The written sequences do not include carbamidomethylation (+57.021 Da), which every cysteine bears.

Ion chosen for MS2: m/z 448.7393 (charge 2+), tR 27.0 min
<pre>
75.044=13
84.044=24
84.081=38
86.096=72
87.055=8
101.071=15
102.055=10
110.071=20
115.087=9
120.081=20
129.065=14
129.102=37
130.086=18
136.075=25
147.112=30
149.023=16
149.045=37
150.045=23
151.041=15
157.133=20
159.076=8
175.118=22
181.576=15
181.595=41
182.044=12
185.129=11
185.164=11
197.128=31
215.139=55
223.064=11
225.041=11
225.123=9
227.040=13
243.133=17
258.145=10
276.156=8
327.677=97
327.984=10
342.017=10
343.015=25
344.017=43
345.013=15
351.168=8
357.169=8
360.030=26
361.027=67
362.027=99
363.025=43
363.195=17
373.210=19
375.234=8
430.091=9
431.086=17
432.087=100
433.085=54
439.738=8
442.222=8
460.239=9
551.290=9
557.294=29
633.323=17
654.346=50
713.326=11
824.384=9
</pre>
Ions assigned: 327.677 is y6++ | 86.096 is immonium L/I | 215.139 is a2 | 654.346 is y6 | 84.081 is immonium K-NH3 | 129.102 is y1-H2O | 147.112 is y1 | 557.294 is y5 | 84.044 is immonium E-H2O | 373.210 is y3 | 130.086 is y1-NH3 | 243.133 is b2 | 258.145 is y2-H2O | 102.055 is a1 | 225.123 is b2-H2O | 460.239 is y4 | 276.156 is y2 | 439.738 is prec-H2O++
Putative IDs: {"ELPPSPEK": 0.99}
Chemical formula: C40H65N9O14 | Monoisotopic mass: 895.4651 Da | Bonds covered: 6 of 7 | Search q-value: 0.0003 | From protein: Microtubule-associated protein 4 (MAP4, P27816) | Residues: 692-699 | Species: Homo sapiens | Neutral mass: 895.464 Da | Stretches of unproven order: E1-L2

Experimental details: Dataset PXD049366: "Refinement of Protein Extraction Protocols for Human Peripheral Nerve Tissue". Biological source: Homo sapiens. Recorded for this sample: material: sural nerve tissue, fresh frozen; extract: RIPA buffer, Bullet Blender. For digestion, trypsin was used. Which instrument and fragmentation? Orbitrap Eclipse and HCD.